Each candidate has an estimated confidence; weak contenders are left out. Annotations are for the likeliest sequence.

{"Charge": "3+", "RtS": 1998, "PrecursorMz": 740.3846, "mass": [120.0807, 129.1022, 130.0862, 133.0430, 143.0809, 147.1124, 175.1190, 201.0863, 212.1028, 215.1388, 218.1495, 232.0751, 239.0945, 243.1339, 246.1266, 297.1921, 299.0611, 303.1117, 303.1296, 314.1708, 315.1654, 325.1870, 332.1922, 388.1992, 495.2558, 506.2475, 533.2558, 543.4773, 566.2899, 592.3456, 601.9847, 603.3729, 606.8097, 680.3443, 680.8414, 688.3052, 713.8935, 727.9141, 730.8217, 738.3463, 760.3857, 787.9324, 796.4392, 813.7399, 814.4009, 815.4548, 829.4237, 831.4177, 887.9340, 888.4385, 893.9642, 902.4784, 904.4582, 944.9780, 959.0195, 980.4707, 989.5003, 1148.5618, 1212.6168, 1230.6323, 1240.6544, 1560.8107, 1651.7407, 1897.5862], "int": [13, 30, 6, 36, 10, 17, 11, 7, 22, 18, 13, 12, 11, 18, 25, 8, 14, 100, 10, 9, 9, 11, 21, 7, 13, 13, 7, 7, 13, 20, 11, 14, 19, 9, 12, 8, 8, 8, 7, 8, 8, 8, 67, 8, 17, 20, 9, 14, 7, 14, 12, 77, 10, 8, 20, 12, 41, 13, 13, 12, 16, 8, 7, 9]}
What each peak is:
y1 +K	147.11
y2 +A	218.15
y3 +N	332.19
y5 +FI	592.35
y9	989.50
y9^2+	495.26
y13^2+	727.91
y14^2+ +H	796.44
y16^2+ +PD	902.48
y17^2+ +L	959.02
b2 +AA	143.08
b3 +C[Carbamidomethyl]	303.11
b10^2+	566.29
b11 +V	1230.63
b15^2+	814.40
b16^2+ +F	887.93
y1-H2O	129.10
y1-NH3	130.09
y3-NH3	315.17
y14-NH3^2+	787.93
y16-NH3^2+	893.96
b11-H2O	1212.62
internal PN	212.10
internal AC[Carbamidomethyl]	232.08
internal PDHR	506.25
immonium F	120.08
immonium C(cam)	133.04
b16^2+ M+1	888.44
Likeliest peptide: AAC[Carbamidomethyl]LPDHRPLVPNADFINAK
Assignment confidence: high, 99%
Precursor error: +0.1 ppm | Share of listed intensity explained: 62% | Bonds covered: 12 of 19 | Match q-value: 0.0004 | Observed mass: 2218.132 Da | Stretches of unproven order: P5-D6, R8-L10, P12-D15
Probable second peptide in the scan: LEAELASHEPAIQAVQEAGEK (3+), giving b2 243.13, b3 314.17, y5 533.26, y7 760.39, y8 831.42, b9 980.47, b11 1148.56, y12 1240.65

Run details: The sample was digested using trypsin. These spectra were measured on Orbitrap Fusion.